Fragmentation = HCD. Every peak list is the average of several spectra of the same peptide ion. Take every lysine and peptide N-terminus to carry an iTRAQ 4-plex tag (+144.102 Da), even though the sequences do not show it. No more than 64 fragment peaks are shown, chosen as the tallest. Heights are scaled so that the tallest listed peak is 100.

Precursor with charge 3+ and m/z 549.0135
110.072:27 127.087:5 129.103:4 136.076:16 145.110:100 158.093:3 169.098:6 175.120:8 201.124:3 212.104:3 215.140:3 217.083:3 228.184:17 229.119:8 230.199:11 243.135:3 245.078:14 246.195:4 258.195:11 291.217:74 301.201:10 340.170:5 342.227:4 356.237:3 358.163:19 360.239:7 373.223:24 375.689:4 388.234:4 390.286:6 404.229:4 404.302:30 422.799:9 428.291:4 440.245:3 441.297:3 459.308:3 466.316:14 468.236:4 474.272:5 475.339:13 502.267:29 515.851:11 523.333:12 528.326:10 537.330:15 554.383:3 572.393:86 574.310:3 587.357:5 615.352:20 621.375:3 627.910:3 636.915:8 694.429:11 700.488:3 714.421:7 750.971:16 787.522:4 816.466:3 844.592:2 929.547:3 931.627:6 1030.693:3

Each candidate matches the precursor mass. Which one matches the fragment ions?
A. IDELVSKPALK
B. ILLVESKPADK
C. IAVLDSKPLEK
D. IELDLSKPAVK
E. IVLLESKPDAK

IDELVSKPALK, option A.

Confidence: 99%
Fragment annotation:
y1	291.217
y2	404.302
y3	475.339
y4	572.393
y5	844.592
y5++	422.799
y6	931.627
y6++	466.316
y7	1030.693
y7++	515.851
y9++	636.915
y10++	694.429
b1	258.195
b2	373.223
b3	502.267
b4	615.352
b5	714.421
b7++	537.330
b9++	621.375
y4-H2O	554.383
y9-H2O++	627.910
b7-H2O++	528.326
a1	230.199
a3	474.272
a4	587.357
internal PA	169.098
internal EL-CO	215.140
internal DE-CO	217.083
internal EL	243.135
internal DE	245.078
internal SK-H2O	342.227
internal DEL	358.163
internal SK	360.239
internal KPA	441.297
internal VSK	459.308
intact tag	145.110